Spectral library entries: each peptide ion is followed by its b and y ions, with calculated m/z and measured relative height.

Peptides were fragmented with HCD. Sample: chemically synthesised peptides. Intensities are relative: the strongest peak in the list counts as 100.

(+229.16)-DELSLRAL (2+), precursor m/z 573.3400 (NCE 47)
132.102 : 25.0 = y1 | 203.139 : 14.0 = y2 | 345.197 : 57.0 = b1 | 359.240 : 16.0 = y3
472.324 : 5.0 = y4 | 474.240 : 100.0 = b2 | 507.793 : 2.0 = b7(2+) | 587.324 : 60.0 = b3
672.440 : 17.0 = y6 | 674.356 : 74.0 = b4 | 787.440 : 12.0 = b5 | 801.483 : 32.0 = y7

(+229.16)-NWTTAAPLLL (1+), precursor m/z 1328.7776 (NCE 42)
245.186 : 3.0 = y2 | 344.213 : 100.0 = b1 | 530.292 : 48.0 = b2 | 631.340 : 47.0 = b3
732.388 : 47.0 = b4 | 803.425 : 19.0 = b5 | 874.462 : 7.0 = b6

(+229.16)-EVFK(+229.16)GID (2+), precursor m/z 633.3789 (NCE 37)
359.213 : 100.0 = b1 | 458.281 : 65.0 = b2 | 481.807 : 35.0 = b4(2+) | 510.318 : 65.0 = b5(2+)
566.860 : 49.0 = b6(2+) | 605.350 : 50.0 = b3 | 661.408 : 44.0 = y4 | 808.477 : 71.0 = y5
907.545 : 47.0 = y6

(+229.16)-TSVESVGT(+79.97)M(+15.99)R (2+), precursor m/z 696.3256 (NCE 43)
175.119 : 100.0 = y1 | 322.154 : 13.0 = y2 | 331.218 : 44.0 = b1 | 418.250 : 51.0 = b2
517.318 : 48.0 = b3 | 646.361 : 79.0 = b4 | 733.393 : 83.0 = b5 | 832.461 : 31.0 = b6
889.483 : 14.0 = b7

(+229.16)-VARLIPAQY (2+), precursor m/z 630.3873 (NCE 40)
182.081 : 16.5 = y1 | 310.140 : 12.9 = y2 | 329.239 : 27.1 = b1 | 335.234 : 29.4 = b4(2+)
391.776 : 54.1 = b5(2+) | 400.276 : 28.2 = b2 | 440.303 : 44.7 = b6(2+) | 475.821 : 47.1 = b7(2+)
478.230 : 49.4 = y4 | 539.850 : 100.0 = b8(2+) | 556.377 : 22.4 = b3 | 669.461 : 22.4 = b4
782.545 : 41.2 = b5 | 931.536 : 21.2 = y8 | 950.635 : 31.8 = b7

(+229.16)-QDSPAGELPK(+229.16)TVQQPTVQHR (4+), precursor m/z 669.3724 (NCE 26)
175.119 : 3.9 = y1 | 312.178 : 2.6 = y2 | 358.229 : 1.3 = b1 | 369.206 : 40.8 = y6(2+)
433.236 : 2.6 = y7(2+) | 440.236 : 5.3 = y3 | 473.256 : 6.6 = b2 | 497.265 : 10.5 = y8(2+)
539.305 : 5.3 = y4 | 549.988 : 19.7 = y12(3+) | 560.288 : 17.1 = b3 | 587.683 : 6.6 = y13(3+)
597.323 : 1.3 = y10(2+) | 640.353 : 7.9 = y5 | 705.734 : 2.6 = y17(3+) | 728.378 : 21.1 = b5
737.405 : 100.0 = y6 | 741.422 : 13.2 = b10(2+) | 775.952 : 2.6 = y11(2+) | 785.399 : 11.8 = b6
791.946 : 11.8 = b11(2+) | 824.478 : 98.7 = y12(2+) | 841.480 : 32.9 = b12(2+) | 865.464 : 15.8 = y7
881.020 : 5.3 = y13(2+) | 905.509 : 23.7 = b13(2+) | 914.442 : 67.1 = b7 | 945.542 : 2.6 = y14(2+)
969.538 : 27.6 = b14(2+) | 974.052 : 6.6 = y15(2+) | 993.522 : 17.1 = y8 | 1009.571 : 2.6 = y16(2+)
1027.526 : 18.4 = b8 | 1092.591 : 2.6 = y9

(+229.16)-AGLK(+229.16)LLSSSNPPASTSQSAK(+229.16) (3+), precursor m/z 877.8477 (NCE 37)
301.207 : 7.0 = b1 | 358.229 : 3.0 = b2 | 376.276 : 22.0 = y1 | 414.789 : 9.0 = b4(2+)
447.313 : 9.0 = y2 | 471.331 : 18.0 = b5(2+) | 527.873 : 19.0 = b6(2+) | 534.345 : 25.0 = y3
553.306 : 13.0 = y9(2+) | 571.389 : 12.0 = b7(2+) | 601.833 : 77.0 = y10(2+) | 614.905 : 13.0 = b8(2+)
658.421 : 24.0 = b9(2+) | 662.403 : 11.0 = y4 | 715.443 : 100.0 = b10(2+) | 749.435 : 21.0 = y5
763.969 : 12.0 = b11(2+) | 828.571 : 8.0 = b4 | 845.944 : 4.0 = y15(2+) | 848.014 : 4.0 = b13(2+)
850.483 : 17.0 = y6 | 937.515 : 13.0 = y7 | 941.655 : 7.0 = b5 | 1008.552 : 8.0 = y8
1054.739 : 4.0 = b6 | 1105.605 : 27.0 = y9 | 1141.771 : 4.0 = b7 | 1202.658 : 26.0 = y10
1429.878 : 15.0 = b10

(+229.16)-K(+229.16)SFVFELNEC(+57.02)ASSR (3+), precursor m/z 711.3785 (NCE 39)
175.119 : 29.0 = y1 | 262.151 : 9.0 = y2 | 294.218 : 12.0 = b1(2+) | 337.734 : 34.0 = b2(2+)
349.183 : 10.0 = y3 | 411.268 : 96.0 = b3(2+) | 420.220 : 14.0 = y4 | 460.802 : 77.0 = b4(2+)
534.336 : 47.0 = b5(2+) | 580.251 : 32.0 = y5 | 587.428 : 9.0 = b1 | 598.858 : 100.0 = b6(2+)
655.400 : 25.0 = b7(2+) | 674.460 : 5.0 = b2 | 709.293 : 16.0 = y6 | 712.421 : 19.0 = b8(2+)
776.942 : 10.0 = b9(2+) | 821.529 : 9.0 = b3 | 823.336 : 28.0 = y7 | 856.958 : 2.0 = b10(2+)
920.597 : 7.0 = b4 | 936.420 : 23.0 = y8 | 979.508 : 4.0 = b13(2+) | 1065.463 : 13.0 = y9
1067.665 : 3.0 = b5 | 1196.708 : 5.0 = b6 | 1212.531 : 18.0 = y10 | 1311.600 : 6.0 = y11
1458.668 : 2.0 = y12 | 1545.700 : 4.0 = y13

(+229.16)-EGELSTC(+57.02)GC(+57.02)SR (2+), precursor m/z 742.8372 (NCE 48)
175.119 : 44.0 = y1 | 262.151 : 16.0 = y2 | 359.213 : 36.0 = b1 | 416.234 : 24.0 = b2
422.182 : 3.0 = y3 | 479.203 : 15.0 = y4 | 545.277 : 100.0 = b3 | 639.234 : 10.0 = y5
658.361 : 38.0 = b4 | 740.281 : 5.0 = y6 | 745.393 : 24.0 = b5 | 827.313 : 9.0 = y7
846.441 : 7.0 = b6 | 940.398 : 11.0 = y8 | 1063.493 : 3.0 = b8 | 1069.440 : 3.0 = y9
1126.462 : 10.0 = y10